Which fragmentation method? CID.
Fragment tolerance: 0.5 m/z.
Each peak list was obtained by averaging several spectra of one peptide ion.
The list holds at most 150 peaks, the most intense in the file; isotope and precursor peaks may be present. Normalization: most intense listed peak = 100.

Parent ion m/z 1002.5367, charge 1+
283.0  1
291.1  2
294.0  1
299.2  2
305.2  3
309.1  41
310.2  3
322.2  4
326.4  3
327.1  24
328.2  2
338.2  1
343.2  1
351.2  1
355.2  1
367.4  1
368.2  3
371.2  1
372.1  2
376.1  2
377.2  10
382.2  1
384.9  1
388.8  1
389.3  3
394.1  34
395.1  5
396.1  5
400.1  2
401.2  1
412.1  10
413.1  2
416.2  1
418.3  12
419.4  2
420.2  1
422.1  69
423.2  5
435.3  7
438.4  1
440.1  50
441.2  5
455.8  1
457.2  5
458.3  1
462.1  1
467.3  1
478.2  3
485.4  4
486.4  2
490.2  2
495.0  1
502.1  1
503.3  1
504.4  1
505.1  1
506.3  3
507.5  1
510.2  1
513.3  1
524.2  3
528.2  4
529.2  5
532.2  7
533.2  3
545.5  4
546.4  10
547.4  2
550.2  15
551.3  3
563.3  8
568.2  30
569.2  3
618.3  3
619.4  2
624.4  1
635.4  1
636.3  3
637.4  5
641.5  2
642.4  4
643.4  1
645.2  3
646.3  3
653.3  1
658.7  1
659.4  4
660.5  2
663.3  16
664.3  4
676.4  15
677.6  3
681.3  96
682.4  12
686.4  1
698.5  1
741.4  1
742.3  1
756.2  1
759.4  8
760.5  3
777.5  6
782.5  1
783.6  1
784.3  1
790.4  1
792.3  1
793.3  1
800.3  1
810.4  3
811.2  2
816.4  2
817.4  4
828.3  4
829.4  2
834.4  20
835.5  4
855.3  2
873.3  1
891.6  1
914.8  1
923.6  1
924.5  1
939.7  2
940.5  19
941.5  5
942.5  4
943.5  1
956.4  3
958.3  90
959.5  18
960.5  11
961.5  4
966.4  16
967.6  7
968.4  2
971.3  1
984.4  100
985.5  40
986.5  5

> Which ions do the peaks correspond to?
| m/z | ion |
|---|---|
| 309.1 | b4-18 |
| 327.1 | b4 |
| 412.1 | a5 |
| 422.1 | b5-18 |
| 423.2 | b5-18 isotope |
| 440.1 | b5 |
| 441.2 | b5 isotope |
| 550.2 | b6-18 |
| 551.3 | b6-18 isotope |
| 568.2 | b6 |
| 569.2 | b6 isotope |
| 663.3 | b7-18 |
| 664.3 | b7-18 isotope |
| 676.4 | y5 |
| 677.6 | y5 isotope |
| 681.3 | b7 |
| 682.4 | b7 isotope |
| 759.4 | y6-18 |
| 760.5 | y6-18 isotope |
| 834.4 | y7 |
| 835.5 | y7 isotope |
| 984.4 | parent-18 |

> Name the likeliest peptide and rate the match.
#1 Q(-17.03)GGTLQLFR: 99%

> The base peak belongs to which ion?
The peak at m/z 984.4 is parent-18: the whole peptide after loss of water.

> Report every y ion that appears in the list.
y5 and y7.

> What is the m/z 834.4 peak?
Ion: y7. m/z: 834.4. Corresponds to the last 7 residues (GTLQLFR), charge 1+.

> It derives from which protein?
D-amino acid dehydrogenase (dadA, P0A6J5), residues 134 to 142.